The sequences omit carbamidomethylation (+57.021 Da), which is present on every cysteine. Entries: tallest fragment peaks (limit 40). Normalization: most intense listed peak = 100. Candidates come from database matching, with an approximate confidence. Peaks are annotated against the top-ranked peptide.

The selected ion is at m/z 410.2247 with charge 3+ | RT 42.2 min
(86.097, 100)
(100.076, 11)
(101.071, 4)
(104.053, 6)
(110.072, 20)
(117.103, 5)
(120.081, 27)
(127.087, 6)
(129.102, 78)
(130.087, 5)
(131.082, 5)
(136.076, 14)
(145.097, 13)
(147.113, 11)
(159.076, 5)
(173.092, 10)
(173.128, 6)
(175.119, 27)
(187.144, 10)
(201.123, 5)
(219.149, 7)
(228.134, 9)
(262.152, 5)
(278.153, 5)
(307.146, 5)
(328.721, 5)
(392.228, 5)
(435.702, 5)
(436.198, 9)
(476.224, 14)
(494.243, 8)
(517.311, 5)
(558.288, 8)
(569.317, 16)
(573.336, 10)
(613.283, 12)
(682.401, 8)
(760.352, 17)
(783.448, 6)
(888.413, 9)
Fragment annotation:
175.119 y1 +R
476.224 y3 +WD
613.283 y4 +H
307.146 y4 2+
760.352 y5 +F
888.413 y6 +Q
494.243 y7 2+ +V
558.288 y8 2+ +K
435.702 y6-H2O 2+
436.198 y6-NH3 2+
228.134 internal VQ
86.097 immonium L/I
101.071 immonium Q
110.072 immonium H
120.081 immonium F
Peptide matches:
1) IKVQFHWDR, 0.99
Mods: none; Chemical formula: C58H85N17O13; Precursor error: +0.8 ppm; Explained intensity: 51%; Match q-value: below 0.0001; Measured neutral mass: 1227.652 Da; Order not fixed by the main ion series: W7-D8

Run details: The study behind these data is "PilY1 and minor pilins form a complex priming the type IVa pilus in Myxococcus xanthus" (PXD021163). Sample organism: Myxococcus xanthus DK 1622. Sample conditions: strain: DK1622 derivative. Enzyme used for proteolysis: trypsin. The measurements were made on Q Exactive.